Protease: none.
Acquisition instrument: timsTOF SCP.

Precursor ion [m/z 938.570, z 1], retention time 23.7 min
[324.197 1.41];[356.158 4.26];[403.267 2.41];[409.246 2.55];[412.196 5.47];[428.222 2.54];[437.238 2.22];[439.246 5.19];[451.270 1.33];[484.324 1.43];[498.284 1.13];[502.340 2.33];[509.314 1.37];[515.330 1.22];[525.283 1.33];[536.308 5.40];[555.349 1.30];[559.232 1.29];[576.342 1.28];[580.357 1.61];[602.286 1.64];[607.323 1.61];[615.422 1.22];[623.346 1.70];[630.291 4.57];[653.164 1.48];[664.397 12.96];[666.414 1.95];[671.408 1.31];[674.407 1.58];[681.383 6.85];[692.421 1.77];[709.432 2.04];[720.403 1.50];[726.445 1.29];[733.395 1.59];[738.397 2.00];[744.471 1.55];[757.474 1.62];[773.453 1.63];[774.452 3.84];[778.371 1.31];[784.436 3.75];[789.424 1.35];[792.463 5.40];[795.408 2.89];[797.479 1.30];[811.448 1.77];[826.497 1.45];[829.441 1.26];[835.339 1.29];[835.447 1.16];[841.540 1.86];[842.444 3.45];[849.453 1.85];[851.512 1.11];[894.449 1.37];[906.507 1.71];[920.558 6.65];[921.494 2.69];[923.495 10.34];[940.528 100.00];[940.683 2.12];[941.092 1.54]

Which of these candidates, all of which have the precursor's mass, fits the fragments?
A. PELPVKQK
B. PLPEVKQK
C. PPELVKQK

C, namely PPELVKQK.

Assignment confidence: 99%
Ions assigned: 403.267 (y3); 502.340 (y4); 615.422 (y5); 744.471 (y6); 841.540 (y7); 437.238 (b4); 536.308 (b5); 664.397 (b6); 792.463 (b7); 484.324 (y4-H2O); 726.445 (y6-H2O); 774.452 (b7-H2O); 409.246 (a4); 920.558 (p-H2O)